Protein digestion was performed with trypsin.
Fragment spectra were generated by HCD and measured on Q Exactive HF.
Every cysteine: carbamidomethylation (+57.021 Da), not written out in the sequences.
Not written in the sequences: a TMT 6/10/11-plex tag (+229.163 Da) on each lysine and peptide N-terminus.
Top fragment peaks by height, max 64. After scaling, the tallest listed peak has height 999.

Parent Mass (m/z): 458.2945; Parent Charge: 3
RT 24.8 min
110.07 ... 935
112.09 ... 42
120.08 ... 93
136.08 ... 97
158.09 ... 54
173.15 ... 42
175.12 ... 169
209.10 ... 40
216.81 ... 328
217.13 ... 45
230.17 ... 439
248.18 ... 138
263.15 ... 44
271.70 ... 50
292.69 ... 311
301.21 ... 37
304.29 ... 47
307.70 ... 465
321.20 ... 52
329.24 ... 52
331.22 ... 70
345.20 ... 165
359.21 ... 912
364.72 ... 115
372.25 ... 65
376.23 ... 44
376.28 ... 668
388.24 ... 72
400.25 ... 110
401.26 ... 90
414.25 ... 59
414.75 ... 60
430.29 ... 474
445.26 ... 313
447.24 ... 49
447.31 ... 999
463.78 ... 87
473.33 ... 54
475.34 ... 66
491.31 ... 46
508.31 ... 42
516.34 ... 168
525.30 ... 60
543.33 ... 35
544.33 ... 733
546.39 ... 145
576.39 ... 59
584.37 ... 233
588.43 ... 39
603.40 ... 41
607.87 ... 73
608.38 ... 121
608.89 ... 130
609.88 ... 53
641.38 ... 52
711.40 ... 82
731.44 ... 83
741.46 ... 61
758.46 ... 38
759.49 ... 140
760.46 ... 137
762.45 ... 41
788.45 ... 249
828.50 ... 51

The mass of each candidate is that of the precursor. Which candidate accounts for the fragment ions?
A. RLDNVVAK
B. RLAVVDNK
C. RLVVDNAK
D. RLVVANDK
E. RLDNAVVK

The answer is RLDNVVAK, option A.

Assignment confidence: firm
Assigned peaks: R-17 immonium 112.09, cleaved tag 230.17, b3^2 307.70, b4^2 364.72, y1 376.28, b5^2 414.25, b5^2 iso1 414.75, y2-17 430.29, y2 447.31, b6^2 463.78, y3 546.39, b4-17 711.40, y5 759.49